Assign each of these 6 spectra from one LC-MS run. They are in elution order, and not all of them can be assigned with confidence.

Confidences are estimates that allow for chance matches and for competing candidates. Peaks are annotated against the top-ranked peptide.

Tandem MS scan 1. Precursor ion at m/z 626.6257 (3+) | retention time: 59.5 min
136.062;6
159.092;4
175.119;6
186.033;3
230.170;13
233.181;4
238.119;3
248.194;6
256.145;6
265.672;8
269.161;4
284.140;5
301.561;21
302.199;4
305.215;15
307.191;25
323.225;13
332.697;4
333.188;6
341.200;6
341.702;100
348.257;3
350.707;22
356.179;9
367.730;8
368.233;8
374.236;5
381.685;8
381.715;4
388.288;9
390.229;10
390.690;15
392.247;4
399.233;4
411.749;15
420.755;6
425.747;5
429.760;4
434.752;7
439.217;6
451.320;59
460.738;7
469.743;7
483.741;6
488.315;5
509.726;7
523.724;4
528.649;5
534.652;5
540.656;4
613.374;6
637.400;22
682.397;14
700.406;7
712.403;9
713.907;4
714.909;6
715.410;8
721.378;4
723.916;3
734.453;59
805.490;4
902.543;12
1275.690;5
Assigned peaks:
y1: 451.320
y2: 637.400
y3: 734.453
y3^2: 367.730
y4: 805.490
y5: 902.543
b2-H3PO4^2: 265.672
b3-H3PO4^2: 356.179
b6-H3PO4^2: 523.724
Imm-W: 159.092
whole tag: 305.215
Sequences that fit: {"(tmtpro)-S(ph)RT(ph)S(ph)PAPWK(tmtpro)": "high, 95%"}
Precursor mass error: +0.9 ppm | Matched intensity: 29% | Residues whose order the peaks leave open: S1-S4

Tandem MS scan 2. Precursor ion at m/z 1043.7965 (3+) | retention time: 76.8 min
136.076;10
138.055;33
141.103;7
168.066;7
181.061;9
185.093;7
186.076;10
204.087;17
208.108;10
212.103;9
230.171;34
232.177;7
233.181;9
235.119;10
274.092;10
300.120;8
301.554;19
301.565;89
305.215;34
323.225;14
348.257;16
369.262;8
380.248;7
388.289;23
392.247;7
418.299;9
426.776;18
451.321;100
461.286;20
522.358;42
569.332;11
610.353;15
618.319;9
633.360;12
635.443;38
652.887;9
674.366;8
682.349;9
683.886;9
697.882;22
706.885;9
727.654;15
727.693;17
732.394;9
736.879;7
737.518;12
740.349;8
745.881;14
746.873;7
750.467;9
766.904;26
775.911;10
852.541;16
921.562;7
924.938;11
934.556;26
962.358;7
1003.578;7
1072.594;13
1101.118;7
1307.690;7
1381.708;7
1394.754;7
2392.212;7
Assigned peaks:
y1: 451.321
y2: 522.358
y3: 635.443
y4: 750.467
y6: 934.556
b1: 737.518
b1^2: 369.262
b2: 852.541
b2^2: 426.776
y7-H3PO4: 1003.578
b3-H3PO4: 921.562
b3-H3PO4^2: 461.286
b5-H3PO4^2: 618.319
b6-H3PO4^2: 682.349
b7-H3PO4^2: 746.873
int. PSD: 300.120
whole tag: 305.215
Sequences that fit: {"(tmtpro)-K(tmtpro)DS(ph)FS(ph)QESS(ph)PSS(ph)PSDLAK(tmtpro)": "low, 60%", "(tmtpro)-K(tmtpro)DS(ph)FS(ph)QESSPS(ph)S(ph)PSDLAK(tmtpro)": "very low, 20%", "(tmtpro)-K(tmtpro)DS(ph)FS(ph)QES(ph)SPSS(ph)PSDLAK(tmtpro)": "very low, 10%"}

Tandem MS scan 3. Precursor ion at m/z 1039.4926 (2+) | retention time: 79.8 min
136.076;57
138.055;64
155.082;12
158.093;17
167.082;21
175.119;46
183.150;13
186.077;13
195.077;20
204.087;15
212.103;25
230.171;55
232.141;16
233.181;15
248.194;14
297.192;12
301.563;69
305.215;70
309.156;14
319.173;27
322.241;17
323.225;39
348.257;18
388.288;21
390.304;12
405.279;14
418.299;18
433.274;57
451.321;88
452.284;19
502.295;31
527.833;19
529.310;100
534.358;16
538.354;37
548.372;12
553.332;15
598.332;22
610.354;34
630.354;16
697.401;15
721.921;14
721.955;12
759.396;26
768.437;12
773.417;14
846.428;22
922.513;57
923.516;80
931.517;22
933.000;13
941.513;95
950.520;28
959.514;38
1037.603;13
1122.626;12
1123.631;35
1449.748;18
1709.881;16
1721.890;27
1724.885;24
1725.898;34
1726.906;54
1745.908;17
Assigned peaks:
y1: 175.119
y2: 232.141
y3: 319.173
y5: 529.310
b1: 433.274
y1-NH3: 158.093
y6-H3PO4: 598.332
y7-H3PO4: 697.401
y8-H3PO4: 768.437
y10-H3PO4: 922.513
y12-H3PO4: 1122.626
b2-H3PO4: 502.295
b3-H3PO4: 630.354
b4-H3PO4: 759.396
b5-H3PO4: 846.428
b6-H3PO4: 959.514
a1: 405.279
whole tag: 305.215
y10-H3PO4 iso1: 923.516
y12-H3PO4 iso1: 1123.631
Sequences that fit: {"(tmtpro)-QS(ph)QESLPGAVS(ph)PLSGR isolated at M+1": "very high, 98%"}
Matched intensity: 38% | Residues whose order the peaks leave open: S2-S11, P12-L13

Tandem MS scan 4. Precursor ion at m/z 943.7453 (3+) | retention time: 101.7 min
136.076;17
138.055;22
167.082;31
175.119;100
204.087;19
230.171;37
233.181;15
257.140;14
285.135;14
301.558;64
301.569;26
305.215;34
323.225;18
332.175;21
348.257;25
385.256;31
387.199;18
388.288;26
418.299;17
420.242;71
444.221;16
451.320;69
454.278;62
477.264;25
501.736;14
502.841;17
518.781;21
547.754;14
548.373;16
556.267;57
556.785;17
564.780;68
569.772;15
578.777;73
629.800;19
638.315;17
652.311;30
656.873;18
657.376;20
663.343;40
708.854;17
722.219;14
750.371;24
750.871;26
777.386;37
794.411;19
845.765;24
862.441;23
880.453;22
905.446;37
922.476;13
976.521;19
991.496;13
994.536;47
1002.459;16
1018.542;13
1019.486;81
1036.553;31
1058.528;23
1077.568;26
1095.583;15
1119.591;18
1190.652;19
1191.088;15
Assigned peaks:
y1: 175.119
b1: 420.242
b2: 477.264
b3: 663.343
b4: 777.386
b5: 905.446
b6: 1019.486
b7^2: 578.777
b8^2: 652.311
b9^2: 708.854
b6-NH3: 1002.459
b7-H2O^2: 569.772
b10-H3PO4^2: 750.371
a6: 991.496
whole tag: 305.215
b10-H3PO4^2 iso1: 750.871
Sequences that fit: {"(tmtpro)-DGWNQNHFIT(ph)PVS(ph)T(ph)LERDR": "high, 90%"}
Precursor mass error: +3.3 ppm | Matched intensity: 35% | Residues whose order the peaks leave open: T10-D18

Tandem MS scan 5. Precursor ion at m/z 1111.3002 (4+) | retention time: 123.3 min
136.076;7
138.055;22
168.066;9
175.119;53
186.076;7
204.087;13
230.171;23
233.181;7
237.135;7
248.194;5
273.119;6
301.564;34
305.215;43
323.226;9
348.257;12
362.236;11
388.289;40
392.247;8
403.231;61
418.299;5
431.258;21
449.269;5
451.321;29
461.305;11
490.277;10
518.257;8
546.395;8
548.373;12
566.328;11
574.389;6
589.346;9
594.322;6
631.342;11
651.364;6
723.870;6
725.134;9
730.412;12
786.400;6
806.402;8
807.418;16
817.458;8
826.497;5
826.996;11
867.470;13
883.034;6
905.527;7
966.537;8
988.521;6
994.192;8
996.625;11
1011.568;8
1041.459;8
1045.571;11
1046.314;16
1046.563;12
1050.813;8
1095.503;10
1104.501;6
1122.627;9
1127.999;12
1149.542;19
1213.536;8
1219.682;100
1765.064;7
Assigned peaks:
y1: 175.119
y3: 403.231
y4: 518.257
y5: 631.342
y6: 730.412
y7: 867.470
y8: 966.537
y10: 1122.627
y11: 1219.682
y12^2: 826.497
y13: 1765.064
y13^2: 883.034
b1: 362.236
y2-NH3: 273.119
b2-H3PO4: 431.258
b3-H3PO4: 594.322
b8-H3PO4: 1213.536
int. PGVVH: 490.277
int. PGVVHV: 589.346
Imm-Y: 136.076
whole tag: 305.215
y12^2 iso1: 826.996
Sequences that fit: {"(tmtpro)-GS(ph)YM(ox)EVEDNRS(ph)QVETEDLILK(tmtpro)PGVVHVIDIDR isolated at M+2": "low, 50%", "(tmtpro)-GS(ph)YM(ox)EVEDNRSQVET(ph)EDLILK(tmtpro)PGVVHVIDIDR isolated at M+2": "very low, 35%", "another sequence or form": "very low, 15%"}

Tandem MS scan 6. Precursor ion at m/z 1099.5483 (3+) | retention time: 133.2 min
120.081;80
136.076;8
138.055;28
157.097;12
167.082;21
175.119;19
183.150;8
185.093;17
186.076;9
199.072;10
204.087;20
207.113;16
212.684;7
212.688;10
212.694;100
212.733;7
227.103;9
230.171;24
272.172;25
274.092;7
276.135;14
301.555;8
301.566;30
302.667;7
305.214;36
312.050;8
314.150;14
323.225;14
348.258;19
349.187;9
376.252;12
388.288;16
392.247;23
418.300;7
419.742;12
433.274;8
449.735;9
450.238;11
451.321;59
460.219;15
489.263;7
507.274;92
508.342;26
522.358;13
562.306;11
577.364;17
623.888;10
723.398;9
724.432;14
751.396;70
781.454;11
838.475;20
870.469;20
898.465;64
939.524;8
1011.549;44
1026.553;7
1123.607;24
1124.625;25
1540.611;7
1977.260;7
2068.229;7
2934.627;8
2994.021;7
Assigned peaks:
y1: 451.321
y2: 508.342
b1: 392.247
b2: 507.274
b4: 751.396
b5: 898.465
b6: 1011.549
b7: 1124.625
y3-H3PO4: 577.364
y4-H3PO4: 724.432
y5-H3PO4: 781.454
y6-H3PO4: 838.475
y6-H3PO4^2: 419.742
y6-NH3^2: 460.219
y7-H3PO4: 939.524
y8-H3PO4: 1026.553
y9-H3PO4: 1123.607
y9-H3PO4^2: 562.306
b2-H2O: 489.263
a4: 723.398
a5: 870.469
int. PS-CO: 157.097
int. PS-H2O: 167.082
int. PS: 185.093
int. FQ: 276.135
Imm-F: 120.081
whole tag: 305.214
Sequences that fit: {"(tmtpro)-SDPFFILPSFQSESSTPSTGGFS(ph)GK(tmtpro) isolated at M+1": "very high, 99%"}
Matched intensity: 58% | Residues whose order the peaks leave open: P3-F4, P8-S23

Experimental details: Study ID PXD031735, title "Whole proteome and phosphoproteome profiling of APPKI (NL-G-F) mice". Sample: Mus musculus. The sample: material: brain. Peptides were produced with trypsin as the protease. The measurements used Q Exactive HF as the mass spectrometer and HCD for fragmentation.